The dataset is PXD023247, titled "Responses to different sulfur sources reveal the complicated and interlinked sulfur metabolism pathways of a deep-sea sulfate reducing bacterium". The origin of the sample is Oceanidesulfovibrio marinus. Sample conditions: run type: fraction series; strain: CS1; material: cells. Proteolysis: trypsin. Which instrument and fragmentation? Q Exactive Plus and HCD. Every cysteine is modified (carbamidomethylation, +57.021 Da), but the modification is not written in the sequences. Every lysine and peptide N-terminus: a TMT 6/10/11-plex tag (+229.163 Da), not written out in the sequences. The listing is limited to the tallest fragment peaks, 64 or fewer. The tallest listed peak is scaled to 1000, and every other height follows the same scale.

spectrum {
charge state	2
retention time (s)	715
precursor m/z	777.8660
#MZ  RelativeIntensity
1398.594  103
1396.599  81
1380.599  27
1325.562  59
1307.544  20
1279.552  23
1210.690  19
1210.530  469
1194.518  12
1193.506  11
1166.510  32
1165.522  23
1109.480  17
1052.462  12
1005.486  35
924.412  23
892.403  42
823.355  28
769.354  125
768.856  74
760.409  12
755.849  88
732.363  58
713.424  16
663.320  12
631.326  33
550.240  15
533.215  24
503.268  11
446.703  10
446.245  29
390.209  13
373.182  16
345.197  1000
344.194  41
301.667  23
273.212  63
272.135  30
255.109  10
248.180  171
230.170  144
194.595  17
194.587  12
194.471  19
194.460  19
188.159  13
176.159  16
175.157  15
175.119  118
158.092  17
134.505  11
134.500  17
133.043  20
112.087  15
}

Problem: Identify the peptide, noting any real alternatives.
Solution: N[Deamidated]TGQTCICTNR
P(correct): 99%

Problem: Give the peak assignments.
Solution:
y1	175.119
y3	390.209
y4	550.240
y5	663.320
y6	823.355
y8	1052.462
y9	1109.480
y10	1210.530
b1	345.197
b2	446.245
b3	503.268
b4	631.326
b6	892.403
b7	1005.486
b8	1165.522
b10	1380.599
y1-NH3	158.092
y2-NH3	272.135
y3-NH3	373.182
y4-NH3	533.215
y10-NH3	1193.506
parent-H2O++	768.856
parent-NH3++	769.354
imm R-NH3	112.087
imm C(cam)	133.043
tag ion	230.170
y10-NH3 13C	1194.518

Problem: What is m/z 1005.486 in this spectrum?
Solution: What appears at m/z 1005.486 is b7, namely the first 7 residues (NTGQTCI), charge 1+.

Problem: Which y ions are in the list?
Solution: y1, y3, y4, y5, y6, y8, y9 and y10.

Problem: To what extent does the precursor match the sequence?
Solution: The theoretical m/z is 777.8637, which gives an error of +2.9 ppm.

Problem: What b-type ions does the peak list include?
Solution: b1, b2, b3, b4, b6, b7, b8 and b10.